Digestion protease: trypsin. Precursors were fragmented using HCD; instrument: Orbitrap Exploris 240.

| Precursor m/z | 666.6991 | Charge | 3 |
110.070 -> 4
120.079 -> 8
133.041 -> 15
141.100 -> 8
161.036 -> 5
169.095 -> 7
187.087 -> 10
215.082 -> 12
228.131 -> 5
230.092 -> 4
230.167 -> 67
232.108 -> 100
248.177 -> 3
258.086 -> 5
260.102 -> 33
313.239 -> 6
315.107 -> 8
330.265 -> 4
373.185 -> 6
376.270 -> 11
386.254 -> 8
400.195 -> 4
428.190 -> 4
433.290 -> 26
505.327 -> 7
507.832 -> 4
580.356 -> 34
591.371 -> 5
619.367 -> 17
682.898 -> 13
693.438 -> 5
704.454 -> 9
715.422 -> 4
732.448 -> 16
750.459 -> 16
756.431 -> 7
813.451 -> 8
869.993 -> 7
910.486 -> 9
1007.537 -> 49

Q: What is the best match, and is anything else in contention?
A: C[+57.0215]VLNFK[+229.1629]PC[+57.0215]GLFGK[+229.1629]
Estimated confidence: 99%
Not ruled out: -

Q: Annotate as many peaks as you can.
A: F immonium (120.079), a1 (133.041), int(LN) (228.131), int(PC[+57.0215]-CO) (230.092), intact tag (230.167), a2 (232.108), int(PC[+57.0215]) (258.086), b2 (260.102), int(PC[+57.0215]G) (315.107), b3 (373.185), y1 (376.270), int(PC[+57.0215]GL) (428.190), y2 (433.290), int(FK[+229.1629]) (505.327), y3 (580.356), int(NFK[+229.1629]) (619.367), y8²⁺ (682.898), y4 (693.438), int(LNFK[+229.1629]) (732.448), y5 (750.459), y9²⁺ (756.431), y10²⁺ (813.451), y11²⁺ (869.993), y6 (910.486), y7 (1007.537)